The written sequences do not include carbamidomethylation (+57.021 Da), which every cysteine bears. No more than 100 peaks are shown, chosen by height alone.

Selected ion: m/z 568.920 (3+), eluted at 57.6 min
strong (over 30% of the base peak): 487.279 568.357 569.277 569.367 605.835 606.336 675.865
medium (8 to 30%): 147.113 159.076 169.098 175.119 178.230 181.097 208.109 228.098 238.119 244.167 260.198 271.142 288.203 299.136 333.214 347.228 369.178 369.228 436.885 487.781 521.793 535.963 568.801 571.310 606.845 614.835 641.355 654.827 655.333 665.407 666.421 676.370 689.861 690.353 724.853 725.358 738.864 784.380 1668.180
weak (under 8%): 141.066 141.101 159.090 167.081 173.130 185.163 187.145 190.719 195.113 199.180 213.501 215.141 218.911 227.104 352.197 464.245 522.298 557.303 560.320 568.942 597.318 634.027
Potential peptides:
#1 SAS[+79.9663]APAS[+79.9663]PREMISLK, 0.95
Modifications: phosphorylation on S3 and phosphorylation on S7; Formula: C65H115N19O28P2S; Calculated monoisotopic mass: 1703.7355 Da; Bond coverage: 7 of 14; Source protein: Catenin delta-2 (Ctnnd2, O35927); Protein's organism: Mus musculus; Order not shown by the fragments: S1-A2, P5-S7, P8-I12
Fragment ions: 141.066 = b_2-H2O | 141.101 = internal-AP-CO | 147.113 = y_1 | 159.076 = b_2 | 169.098 = internal-AP | 228.098 = b_3-H3PO4 | 260.198 = y_2 | 299.136 = b_4-H3PO4 | 347.228 = y_3 | 487.279 = y_8++ | 487.781 = y_8++ M+1 | 521.793 = y_9-H3PO4++ | 522.298 = y_9-H3PO4++ M+1 | 557.303 = y_10-H3PO4++ | 605.835 = y_11-H3PO4++ | 606.336 = y_11-H3PO4++ M+1 | 641.355 = y_12-H3PO4++ | 654.827 = y_11++ | 655.333 = y_11++ M+1 | 690.353 = y_12++ | 724.853 = y_13-H3PO4++ | 725.358 = y_13-H3PO4++ M+1

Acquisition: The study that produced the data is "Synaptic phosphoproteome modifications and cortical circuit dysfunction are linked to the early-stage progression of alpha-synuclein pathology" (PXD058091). In terms of species, the sample is from Mus musculus. Sample details: strain: C57; material: sensorimotor cortex homogenate; treatment: monomeric alpha-synuclein (control); time: 3 months post-injection; extract: phosphopeptide enrichment (PolyMAC). The enzyme used for digestion was trypsin. Instrument and fragmentation method: Orbitrap Fusion Lumos, HCD.